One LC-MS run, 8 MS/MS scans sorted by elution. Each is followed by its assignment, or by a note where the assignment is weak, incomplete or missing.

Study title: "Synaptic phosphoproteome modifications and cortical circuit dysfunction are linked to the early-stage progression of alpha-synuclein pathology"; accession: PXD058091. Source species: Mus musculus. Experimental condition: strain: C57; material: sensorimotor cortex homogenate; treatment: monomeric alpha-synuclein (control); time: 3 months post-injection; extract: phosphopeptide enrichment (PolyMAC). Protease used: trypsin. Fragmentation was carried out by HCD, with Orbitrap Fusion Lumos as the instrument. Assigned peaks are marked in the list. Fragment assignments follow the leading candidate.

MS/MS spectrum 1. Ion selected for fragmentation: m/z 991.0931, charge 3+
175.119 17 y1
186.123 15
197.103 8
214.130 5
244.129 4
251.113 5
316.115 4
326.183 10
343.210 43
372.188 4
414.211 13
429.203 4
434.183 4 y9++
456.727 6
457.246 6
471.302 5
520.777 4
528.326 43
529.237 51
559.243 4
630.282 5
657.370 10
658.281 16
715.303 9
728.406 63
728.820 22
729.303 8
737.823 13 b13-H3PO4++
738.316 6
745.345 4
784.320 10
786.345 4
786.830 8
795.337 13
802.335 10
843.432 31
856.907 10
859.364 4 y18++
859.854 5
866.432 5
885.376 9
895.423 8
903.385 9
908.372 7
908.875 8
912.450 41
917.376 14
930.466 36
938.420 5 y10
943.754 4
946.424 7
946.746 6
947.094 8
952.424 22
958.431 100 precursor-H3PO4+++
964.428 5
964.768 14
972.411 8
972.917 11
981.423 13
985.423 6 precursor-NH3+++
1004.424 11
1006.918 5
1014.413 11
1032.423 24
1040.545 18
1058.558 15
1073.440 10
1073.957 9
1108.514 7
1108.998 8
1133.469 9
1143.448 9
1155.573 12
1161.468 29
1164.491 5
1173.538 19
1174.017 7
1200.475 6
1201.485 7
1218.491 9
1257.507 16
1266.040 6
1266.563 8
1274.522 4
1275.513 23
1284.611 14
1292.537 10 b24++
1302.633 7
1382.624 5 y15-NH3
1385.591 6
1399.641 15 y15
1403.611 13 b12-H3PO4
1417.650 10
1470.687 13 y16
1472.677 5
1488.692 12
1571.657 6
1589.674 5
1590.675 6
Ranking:
#1 QQAC(+57.02)S(+79.97)RRGTESC(+57.02)AAVGHPAAGSS(+79.97)PAAAR: very weak
#2 QQAC(+57.02)S(+79.97)RRGTESC(+57.02)AAVGHPAAGS(+79.97)SPAAAR: very weak
#3 PGETQEEEANSGEEPFIET(+79.97)RQDGVSR: very weak
#4 QQAC(+57.02)SRRGTES(+79.97)C(+57.02)AAVGHPAAGSS(+79.97)PAAAR: very weak

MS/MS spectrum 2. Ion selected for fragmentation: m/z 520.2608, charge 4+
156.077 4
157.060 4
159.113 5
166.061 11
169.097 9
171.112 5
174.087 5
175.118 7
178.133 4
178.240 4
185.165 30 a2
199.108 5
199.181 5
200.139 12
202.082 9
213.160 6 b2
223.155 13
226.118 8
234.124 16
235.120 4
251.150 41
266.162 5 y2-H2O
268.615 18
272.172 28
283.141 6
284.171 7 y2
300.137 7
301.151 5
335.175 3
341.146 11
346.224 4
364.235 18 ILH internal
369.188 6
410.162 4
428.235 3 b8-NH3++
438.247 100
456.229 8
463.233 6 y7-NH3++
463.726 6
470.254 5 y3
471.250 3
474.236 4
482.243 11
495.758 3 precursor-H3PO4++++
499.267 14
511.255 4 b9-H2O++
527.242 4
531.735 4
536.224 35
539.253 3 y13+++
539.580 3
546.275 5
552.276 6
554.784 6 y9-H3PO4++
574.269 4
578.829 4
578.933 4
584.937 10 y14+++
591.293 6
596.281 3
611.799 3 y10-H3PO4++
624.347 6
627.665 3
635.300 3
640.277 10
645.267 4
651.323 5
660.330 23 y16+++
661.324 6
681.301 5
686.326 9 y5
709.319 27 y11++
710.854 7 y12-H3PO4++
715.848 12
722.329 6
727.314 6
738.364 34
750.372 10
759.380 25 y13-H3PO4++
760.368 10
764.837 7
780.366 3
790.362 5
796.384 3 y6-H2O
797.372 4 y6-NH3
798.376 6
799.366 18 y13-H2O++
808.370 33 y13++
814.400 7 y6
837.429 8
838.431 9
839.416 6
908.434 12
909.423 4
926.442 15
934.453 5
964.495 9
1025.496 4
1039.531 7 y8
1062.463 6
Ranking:
#1 VILHPTPNS(+79.97)PKQSEWHK: very strong
Probable second peptide in the scan: NSVFQQGMK (2+, m/z 519.76): 202.082: b2 | 301.151: b3 | 335.175: y3 | 591.293: y5 | 738.364: y6 | 837.429: y7

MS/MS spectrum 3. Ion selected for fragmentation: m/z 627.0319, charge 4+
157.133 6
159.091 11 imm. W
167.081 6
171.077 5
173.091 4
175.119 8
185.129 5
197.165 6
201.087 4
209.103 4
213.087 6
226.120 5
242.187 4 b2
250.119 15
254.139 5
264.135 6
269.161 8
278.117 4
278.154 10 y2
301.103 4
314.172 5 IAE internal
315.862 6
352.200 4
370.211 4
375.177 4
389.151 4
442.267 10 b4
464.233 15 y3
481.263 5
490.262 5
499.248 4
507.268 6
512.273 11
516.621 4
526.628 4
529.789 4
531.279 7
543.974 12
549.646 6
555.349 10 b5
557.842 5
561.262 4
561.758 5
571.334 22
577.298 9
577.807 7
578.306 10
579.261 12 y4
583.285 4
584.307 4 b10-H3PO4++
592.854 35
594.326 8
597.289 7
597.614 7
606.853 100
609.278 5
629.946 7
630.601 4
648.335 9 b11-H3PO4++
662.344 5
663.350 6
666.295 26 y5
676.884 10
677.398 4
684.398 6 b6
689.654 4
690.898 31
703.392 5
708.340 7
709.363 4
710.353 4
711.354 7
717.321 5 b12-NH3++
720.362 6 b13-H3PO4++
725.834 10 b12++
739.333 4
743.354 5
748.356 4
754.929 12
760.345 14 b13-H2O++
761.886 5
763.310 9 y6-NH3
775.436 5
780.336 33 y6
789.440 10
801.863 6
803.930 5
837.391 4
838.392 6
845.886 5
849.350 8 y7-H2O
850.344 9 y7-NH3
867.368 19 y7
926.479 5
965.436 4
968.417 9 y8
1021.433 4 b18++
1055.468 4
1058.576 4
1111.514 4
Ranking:
#1 KIAELEEERS(+79.97)QGSTSNSDWMK: very strong

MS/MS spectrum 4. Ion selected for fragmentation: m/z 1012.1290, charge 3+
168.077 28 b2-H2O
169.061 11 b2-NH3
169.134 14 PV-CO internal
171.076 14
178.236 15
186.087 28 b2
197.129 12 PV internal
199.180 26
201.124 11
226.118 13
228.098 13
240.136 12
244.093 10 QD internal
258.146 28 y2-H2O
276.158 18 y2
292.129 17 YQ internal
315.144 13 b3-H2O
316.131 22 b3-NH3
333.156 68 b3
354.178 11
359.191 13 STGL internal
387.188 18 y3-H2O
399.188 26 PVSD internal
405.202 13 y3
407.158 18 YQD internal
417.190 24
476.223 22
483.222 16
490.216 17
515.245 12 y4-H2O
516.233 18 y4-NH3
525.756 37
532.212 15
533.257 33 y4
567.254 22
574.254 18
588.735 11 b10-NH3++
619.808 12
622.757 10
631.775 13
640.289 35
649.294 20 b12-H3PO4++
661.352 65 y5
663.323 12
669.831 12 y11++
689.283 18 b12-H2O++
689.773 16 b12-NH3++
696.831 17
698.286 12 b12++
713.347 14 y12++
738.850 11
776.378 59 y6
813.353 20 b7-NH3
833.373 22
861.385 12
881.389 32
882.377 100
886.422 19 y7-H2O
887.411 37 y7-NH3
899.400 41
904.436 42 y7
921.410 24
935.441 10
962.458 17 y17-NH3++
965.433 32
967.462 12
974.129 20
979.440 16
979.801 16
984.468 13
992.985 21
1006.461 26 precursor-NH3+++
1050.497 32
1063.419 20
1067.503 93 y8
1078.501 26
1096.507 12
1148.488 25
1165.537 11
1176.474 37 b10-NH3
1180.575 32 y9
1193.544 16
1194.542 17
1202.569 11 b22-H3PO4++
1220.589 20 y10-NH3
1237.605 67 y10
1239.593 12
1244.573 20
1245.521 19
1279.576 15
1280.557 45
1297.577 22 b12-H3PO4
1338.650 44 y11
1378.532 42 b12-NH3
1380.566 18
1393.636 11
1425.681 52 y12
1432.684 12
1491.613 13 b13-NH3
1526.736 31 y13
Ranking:
#1 QGFPDRES(+79.97)PVSDLTSTGLYQDKQEEK: strong
#2 QGFPDRESPVS(+79.97)DLTSTGLYQDKQEEK: very weak

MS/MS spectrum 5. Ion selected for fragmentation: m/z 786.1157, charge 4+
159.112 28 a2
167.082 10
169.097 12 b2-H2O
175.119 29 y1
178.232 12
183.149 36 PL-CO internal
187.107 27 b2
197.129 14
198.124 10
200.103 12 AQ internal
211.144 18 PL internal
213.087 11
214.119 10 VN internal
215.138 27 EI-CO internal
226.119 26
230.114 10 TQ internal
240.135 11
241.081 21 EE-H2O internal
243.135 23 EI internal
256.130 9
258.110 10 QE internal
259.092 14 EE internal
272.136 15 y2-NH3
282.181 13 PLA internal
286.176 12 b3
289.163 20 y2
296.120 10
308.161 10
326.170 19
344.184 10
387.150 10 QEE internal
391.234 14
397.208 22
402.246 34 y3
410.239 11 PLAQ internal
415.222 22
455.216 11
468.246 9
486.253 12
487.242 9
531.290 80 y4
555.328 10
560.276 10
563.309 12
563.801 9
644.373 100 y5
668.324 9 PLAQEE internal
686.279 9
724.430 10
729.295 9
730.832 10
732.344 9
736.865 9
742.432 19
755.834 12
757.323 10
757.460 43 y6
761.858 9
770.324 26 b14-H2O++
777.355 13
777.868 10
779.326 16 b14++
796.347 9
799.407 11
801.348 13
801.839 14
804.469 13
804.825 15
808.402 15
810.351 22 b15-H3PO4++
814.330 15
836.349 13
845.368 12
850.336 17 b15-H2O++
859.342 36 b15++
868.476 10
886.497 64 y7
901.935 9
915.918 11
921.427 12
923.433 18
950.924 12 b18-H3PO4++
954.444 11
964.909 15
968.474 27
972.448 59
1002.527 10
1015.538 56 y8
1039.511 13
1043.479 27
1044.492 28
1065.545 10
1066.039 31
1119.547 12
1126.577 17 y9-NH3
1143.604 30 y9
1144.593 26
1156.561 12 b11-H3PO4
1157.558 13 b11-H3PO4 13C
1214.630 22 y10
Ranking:
#1 SVVNS(+79.97)PHHSTQSDTC(+57.02)PLAQEEILEINR: weak
#2 SVVNSPHHS(+79.97)TQSDTC(+57.02)PLAQEEILEINR: very weak
#3 SVVNSPHHSTQS(+79.97)DTC(+57.02)PLAQEEILEINR: very weak
#4 SVVNSPHHST(+79.97)QSDTC(+57.02)PLAQEEILEINR: very weak

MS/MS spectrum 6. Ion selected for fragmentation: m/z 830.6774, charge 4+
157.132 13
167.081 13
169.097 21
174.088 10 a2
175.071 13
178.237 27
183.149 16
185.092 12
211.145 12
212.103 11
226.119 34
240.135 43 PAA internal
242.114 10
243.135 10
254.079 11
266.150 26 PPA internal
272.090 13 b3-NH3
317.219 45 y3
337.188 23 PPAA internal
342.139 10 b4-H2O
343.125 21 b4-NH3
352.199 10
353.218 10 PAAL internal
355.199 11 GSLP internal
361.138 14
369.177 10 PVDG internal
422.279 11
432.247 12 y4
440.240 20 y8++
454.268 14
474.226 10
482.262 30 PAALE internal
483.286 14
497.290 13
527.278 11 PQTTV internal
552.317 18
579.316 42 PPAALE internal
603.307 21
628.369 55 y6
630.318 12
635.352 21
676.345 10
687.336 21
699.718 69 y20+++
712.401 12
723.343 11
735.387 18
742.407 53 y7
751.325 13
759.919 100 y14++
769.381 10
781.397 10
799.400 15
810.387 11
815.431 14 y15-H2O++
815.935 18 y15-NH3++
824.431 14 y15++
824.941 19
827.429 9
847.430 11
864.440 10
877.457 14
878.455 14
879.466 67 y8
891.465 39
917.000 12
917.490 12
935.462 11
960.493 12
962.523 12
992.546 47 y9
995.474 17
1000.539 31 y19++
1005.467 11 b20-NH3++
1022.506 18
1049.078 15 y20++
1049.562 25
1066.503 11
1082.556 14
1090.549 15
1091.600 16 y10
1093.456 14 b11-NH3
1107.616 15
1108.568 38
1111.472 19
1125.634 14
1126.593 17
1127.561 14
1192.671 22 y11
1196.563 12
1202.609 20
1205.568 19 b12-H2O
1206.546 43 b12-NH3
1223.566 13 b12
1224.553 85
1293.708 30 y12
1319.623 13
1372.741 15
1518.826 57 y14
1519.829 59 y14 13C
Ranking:
#1 NSSAITS(+79.97)PKGSLPPAALEPQTTVIHNPVDGIK: moderate
#2 NSSAIT(+79.97)SPKGSLPPAALEPQTTVIHNPVDGIK: very weak

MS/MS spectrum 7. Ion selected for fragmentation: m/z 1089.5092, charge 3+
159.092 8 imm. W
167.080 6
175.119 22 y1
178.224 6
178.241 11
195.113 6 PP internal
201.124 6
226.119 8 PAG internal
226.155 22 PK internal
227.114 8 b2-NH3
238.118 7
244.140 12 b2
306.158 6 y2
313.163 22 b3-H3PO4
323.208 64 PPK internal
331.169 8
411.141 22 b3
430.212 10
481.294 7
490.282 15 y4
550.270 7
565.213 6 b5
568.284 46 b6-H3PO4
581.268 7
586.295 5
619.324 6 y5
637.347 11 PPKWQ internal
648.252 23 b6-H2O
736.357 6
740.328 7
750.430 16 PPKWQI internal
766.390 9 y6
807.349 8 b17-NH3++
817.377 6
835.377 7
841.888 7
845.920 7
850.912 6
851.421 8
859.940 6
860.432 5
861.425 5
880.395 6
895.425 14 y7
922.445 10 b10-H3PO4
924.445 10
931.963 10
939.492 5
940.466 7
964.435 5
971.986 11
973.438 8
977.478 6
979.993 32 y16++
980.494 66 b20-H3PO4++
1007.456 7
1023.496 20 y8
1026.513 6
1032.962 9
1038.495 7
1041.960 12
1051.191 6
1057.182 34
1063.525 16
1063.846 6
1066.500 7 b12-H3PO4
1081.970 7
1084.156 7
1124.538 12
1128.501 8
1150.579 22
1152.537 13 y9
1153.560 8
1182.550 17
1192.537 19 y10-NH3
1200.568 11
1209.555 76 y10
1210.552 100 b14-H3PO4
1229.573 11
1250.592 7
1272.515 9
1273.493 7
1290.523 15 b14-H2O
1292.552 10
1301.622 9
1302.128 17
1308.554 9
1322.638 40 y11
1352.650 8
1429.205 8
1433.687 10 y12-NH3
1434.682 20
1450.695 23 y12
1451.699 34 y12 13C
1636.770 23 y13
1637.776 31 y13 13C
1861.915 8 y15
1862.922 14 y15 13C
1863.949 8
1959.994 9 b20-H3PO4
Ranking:
#1 SRS(+79.97)PGTPAGEGSGSPPKWQIGEQEFEALMR: strong

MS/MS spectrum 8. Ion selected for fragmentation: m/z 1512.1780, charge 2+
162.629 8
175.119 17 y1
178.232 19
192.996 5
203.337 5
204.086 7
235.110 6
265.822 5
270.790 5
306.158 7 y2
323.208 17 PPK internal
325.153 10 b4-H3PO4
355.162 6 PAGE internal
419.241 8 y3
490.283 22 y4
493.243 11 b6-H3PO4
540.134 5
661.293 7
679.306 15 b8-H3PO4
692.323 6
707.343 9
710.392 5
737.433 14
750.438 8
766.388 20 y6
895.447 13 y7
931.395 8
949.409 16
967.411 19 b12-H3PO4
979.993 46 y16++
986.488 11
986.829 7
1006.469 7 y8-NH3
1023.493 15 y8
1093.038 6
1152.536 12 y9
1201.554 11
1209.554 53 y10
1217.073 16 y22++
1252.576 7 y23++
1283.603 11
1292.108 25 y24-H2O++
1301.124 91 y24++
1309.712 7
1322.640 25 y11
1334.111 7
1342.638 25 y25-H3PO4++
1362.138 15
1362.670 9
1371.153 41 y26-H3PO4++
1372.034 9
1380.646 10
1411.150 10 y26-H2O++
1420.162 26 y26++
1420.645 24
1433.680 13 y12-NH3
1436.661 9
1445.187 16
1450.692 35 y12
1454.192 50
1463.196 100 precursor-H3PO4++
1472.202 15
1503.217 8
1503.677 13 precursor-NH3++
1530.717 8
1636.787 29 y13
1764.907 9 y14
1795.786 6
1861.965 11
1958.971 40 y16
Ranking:
#1 SPGT(+79.97)PAGEGSGSPPKWQIGEQEFEALMR: moderate
#2 S(+79.97)PGTPAGEGSGSPPKWQIGEQEFEALMR: very weak